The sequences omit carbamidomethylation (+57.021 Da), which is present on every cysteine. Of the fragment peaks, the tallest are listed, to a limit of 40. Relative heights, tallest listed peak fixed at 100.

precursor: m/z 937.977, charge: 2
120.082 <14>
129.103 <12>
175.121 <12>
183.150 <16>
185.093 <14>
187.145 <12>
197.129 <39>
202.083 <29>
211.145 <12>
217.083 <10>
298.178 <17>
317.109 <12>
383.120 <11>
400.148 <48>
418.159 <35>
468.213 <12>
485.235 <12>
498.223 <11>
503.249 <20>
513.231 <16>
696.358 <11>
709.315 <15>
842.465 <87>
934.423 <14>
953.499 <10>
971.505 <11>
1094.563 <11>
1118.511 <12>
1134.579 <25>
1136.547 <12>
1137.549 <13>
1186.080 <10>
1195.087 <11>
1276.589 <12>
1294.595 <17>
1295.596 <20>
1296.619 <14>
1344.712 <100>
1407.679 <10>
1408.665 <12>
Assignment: NSDTLPIYEPGLDDVVK (strong)
Formula: C83H131N19O30 | Calculated monoisotopic mass: 1873.9309 Da | Order not shown by the fragments: N1-S2, P6-I7, P10-K17
Annotated peaks:
y1-H2O 129.10
int. LP-CO 183.15
b2 202.08
int. LP 211.15
int. DT 217.08
b3 317.11
b4-H2O 400.15
b4 418.16
int. PGLDD 498.22
int. PIYE 503.25
b5-H2O 513.23
y8 842.47
y9-H2O 953.50
y9 971.51
y10 1134.58
y12 1344.71

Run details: Origin (species): Arabidopsis thaliana. Soluble protein extracts from 6-day-old seedlings grown on plates with or without the plastid translation inhibitor lincomycin were analysed by DDA proteomics to find chloroplast transit peptide fragments. Wild type and gun1 mutants were compared; the runs here are wild type (Col-0) only. Sample details: strain: Col-0; genotype: wild type; material: seedlings (cotyledons); treatment: lincomycin; time: 6 days after sowing; extract: soluble protein fraction. The digesting enzyme was trypsin. What were the spectra measured on? Q Exactive.